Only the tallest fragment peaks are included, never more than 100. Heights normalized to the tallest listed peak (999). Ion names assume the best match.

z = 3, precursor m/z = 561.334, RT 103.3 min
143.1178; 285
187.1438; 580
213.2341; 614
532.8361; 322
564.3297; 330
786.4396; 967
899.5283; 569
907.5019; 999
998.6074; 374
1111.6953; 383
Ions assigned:
786.4396	y7
899.5283	y8 +L
998.6074	y9 +V
1111.6953	y10 +L
Best match: VGIDSVLVLTGIDRPK
Confidence in the match: 0.90
PTMs: none | Chemical formula: C75H132N20O23 | Intensity explained: 42% | Bond coverage: 4 of 15 | Measured neutral mass: 1680.980 Da | Order not shown by the fragments: V1-V6, T10-K16

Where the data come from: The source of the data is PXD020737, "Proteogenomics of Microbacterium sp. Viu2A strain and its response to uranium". The sample originates from Microbacterium sp. Sample conditions: strain: Viu2A. The digest was prepared with trypsin. Data were collected on Q Exactive HF.